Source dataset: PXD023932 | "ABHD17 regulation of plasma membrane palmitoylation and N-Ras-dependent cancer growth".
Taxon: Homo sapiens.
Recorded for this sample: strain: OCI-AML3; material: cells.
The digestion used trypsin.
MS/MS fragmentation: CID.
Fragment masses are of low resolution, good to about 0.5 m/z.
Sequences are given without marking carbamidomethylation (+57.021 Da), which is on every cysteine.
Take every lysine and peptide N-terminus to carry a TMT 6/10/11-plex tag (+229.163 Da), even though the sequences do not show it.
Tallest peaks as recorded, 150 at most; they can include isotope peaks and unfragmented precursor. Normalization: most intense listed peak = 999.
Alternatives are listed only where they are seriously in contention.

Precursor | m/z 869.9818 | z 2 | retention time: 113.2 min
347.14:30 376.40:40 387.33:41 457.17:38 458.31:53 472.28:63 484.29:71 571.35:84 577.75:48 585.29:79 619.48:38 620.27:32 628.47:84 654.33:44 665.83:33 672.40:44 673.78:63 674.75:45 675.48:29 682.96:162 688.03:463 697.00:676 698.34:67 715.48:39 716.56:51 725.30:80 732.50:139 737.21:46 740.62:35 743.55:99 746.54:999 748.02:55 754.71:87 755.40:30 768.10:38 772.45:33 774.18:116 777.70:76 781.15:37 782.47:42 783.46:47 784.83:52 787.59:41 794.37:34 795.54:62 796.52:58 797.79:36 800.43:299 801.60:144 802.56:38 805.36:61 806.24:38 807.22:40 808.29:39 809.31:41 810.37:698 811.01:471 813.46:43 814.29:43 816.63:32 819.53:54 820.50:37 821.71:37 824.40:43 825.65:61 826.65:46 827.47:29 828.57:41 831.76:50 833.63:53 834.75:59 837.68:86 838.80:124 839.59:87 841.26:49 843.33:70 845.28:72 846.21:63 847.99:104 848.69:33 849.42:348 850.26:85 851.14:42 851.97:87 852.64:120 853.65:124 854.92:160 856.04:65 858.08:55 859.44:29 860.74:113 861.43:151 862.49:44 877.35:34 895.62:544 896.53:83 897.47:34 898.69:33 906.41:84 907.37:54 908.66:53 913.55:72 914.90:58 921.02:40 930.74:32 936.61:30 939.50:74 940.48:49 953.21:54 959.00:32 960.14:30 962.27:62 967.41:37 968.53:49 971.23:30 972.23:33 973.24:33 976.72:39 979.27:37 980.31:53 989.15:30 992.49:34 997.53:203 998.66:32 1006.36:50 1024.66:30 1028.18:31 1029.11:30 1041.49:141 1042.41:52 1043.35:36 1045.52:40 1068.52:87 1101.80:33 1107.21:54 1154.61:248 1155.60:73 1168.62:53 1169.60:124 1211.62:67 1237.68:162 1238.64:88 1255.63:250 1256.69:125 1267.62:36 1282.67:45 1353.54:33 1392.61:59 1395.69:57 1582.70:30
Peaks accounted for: 347.14 is y(3) +VQT | 484.29 is y(4) +H | 585.29 is y(5) +T | 698.34 is y(6) +L | 939.50 is y(8) +IQ | 1168.62 is y(11) +GGD | 1267.62 is y(12) +V | 472.28 is b(2) +LE | 571.35 is b(3) +V | 628.47 is b(4) +G | 800.43 is b(6) +GD | 913.55 is b(7) +I | 1041.49 is b(8) +Q | 1154.61 is b(9) +L | 1255.63 is b(10) +T | 1392.61 is b(11) +H | 697.00 is b(11)^2 | 746.54 is b(12)^2 +V | 810.37 is b(13)^2 +Q | 895.62 is b(7)-H2O | 1237.68 is b(10)-H2O | 688.03 is b(11)-H2O^2 | 772.45 is a(6) | 860.74 is precursor-H2O^2 | 801.60 is b(6) M+1 | 896.53 is b(7)-H2O M+1 | 940.48 is y(8) M+1 | 1042.41 is b(8) M+1 | 1155.60 is b(9) M+1 | 1256.69 is b(10) M+1
Match: LEVGGDIQLTHVQT, confident, 99%
Modifications: only the fixed ones
Calculated monoisotopic mass: 1737.9464 Da
Cleavages seen: 11 of 13
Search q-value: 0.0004
Precursor neutral mass: 1737.949 Da
Order not shown by the fragments: L1-E2, G5-D6